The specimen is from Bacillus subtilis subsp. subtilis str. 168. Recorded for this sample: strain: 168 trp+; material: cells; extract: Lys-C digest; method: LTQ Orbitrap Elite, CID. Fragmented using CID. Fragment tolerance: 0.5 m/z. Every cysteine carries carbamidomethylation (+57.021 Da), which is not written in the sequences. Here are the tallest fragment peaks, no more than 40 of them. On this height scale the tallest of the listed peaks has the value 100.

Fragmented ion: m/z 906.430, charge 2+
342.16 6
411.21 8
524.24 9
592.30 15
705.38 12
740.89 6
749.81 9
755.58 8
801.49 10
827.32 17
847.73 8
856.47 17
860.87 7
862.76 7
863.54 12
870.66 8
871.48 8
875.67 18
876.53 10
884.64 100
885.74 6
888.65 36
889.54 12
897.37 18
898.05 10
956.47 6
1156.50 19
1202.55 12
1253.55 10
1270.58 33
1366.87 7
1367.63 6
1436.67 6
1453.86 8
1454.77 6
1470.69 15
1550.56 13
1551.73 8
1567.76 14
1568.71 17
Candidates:
1. [Carbamyl]-GQISINGNETYFSNPK: 85%
2. something else: 15%
Intensity explained: 41%; From protein: Ribose import ATP-binding protein RbsA (rbsA, P36947); Position in protein: 57-72; Neutral mass: 1810.845 Da; Order not shown by the fragments: G1-I3, S4-I5, G7-N8, T10-Y11, S13-N14, P15-K16
Peak identities:
- b3, 342.16
- b4-H2O, 411.21
- b5-H2O, 524.24
- y5, 592.30
- b8, 827.32
- y7, 856.47
- prec-H2O^2, 897.37
- b9, 956.47
- y10, 1156.50
- b11-H2O, 1202.55
- y11-NH3, 1253.55
- y11, 1270.58
- b12, 1367.63
- b13-H2O, 1436.67
- y13, 1470.69
- b14-H2O, 1550.56
- b14, 1568.71